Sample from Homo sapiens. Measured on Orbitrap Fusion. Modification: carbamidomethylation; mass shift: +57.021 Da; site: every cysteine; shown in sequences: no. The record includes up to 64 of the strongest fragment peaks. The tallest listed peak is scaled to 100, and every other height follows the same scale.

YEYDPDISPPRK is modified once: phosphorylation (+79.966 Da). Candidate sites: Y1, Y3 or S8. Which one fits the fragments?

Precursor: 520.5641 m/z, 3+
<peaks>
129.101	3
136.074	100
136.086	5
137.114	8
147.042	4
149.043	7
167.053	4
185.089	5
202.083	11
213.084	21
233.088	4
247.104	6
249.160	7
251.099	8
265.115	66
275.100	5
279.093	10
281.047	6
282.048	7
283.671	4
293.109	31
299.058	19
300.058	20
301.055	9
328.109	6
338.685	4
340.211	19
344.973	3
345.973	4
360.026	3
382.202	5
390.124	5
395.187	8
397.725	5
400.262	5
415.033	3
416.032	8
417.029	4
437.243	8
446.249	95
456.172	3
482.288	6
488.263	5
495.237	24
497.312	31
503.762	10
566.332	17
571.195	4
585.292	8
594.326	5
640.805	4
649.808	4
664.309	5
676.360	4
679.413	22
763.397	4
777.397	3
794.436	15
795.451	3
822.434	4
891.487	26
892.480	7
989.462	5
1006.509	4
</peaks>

Judged by y8++ at 495.237, y5 at 664.309 and y8 at 989.462, the fit is to S8 and not to Y3. The modification must be on S8, not on Y1, to fit b2 at 293.109, y8++ at 495.237 and y8 at 989.462. The modification resides on S8; written in full, YEYDPDIS[+79.9663]PPRK.

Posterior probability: 0.99
Fragment matches: 129.101: y1-H2O, 136.074: imm Y, 185.089: internal DP-CO, 213.084: internal DP, 249.160: y4++, 251.099: internal YD-CO, 265.115: a2, 275.100: b2-H2O, 279.093: internal YD, 283.671: y5-H3PO4++, 293.109: b2, 328.109: internal DPD, 340.211: y6-H3PO4++, 397.725: y7-H3PO4++, 400.262: y3, 446.249: y8-H3PO4++, 456.172: b3, 495.237: y8++, 497.312: y4, 503.762: y9-H3PO4++, 566.332: y5-H3PO4, 571.195: b4, 585.292: y10-H3PO4++, 649.808: y11-H3PO4++, 664.309: y5, 679.413: y6-H3PO4, 777.397: y6, 794.436: y7-H3PO4, 795.451: y7-H3PO4 13C, 891.487: y8-H3PO4, 892.480: y8-H3PO4 13C, 989.462: y8, 1006.509: y9-H3PO4